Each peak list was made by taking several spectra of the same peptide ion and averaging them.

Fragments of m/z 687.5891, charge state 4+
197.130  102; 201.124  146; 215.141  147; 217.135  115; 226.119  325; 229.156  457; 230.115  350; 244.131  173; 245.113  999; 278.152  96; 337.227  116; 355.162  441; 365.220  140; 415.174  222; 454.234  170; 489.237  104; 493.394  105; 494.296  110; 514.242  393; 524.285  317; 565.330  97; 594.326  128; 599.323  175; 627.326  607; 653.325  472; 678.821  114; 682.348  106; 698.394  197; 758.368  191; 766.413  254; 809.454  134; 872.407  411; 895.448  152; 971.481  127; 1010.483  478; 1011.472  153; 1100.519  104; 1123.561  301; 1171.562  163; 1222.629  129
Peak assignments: y4 at 524.285 | y5 +E at 653.325 | y6 +L at 766.413 | y7 +E at 895.448 | y8 +D at 1010.483 | y9 +I at 1123.561 | y10 +V at 1222.629 | b3 +AHY[+43.0058] at 415.174 | b4 +V at 514.242 | b5 +L at 627.326 | b6 +M at 758.368 | b7 +N at 872.407 | b8 +V at 971.481 | b9 +E at 1100.519 | b10 +A at 1171.562 | a5 at 599.323 | PQ internal at 226.119 | PQE internal at 355.162 | PQEV internal at 454.234 | PQEVID internal at 682.348 | y8 13C at 1011.472
Possible peptides:
  AHY[+43.0058]VLMNVEAPQEVIDELETTFR | high, 99%
Modifications: carbamylation on Y3; Molecular formula: C121H187N31O40S; From protein: Small ribosomal subunit protein bS6 (rpsF, P02358); Position in protein: 57-79; Protein's organism: Escherichia coli; Stretches of unproven order: A1-Y3, P11-E13, T20-R23

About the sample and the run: The sample is from Escherichia coli. Fragmentation was carried out by HCD.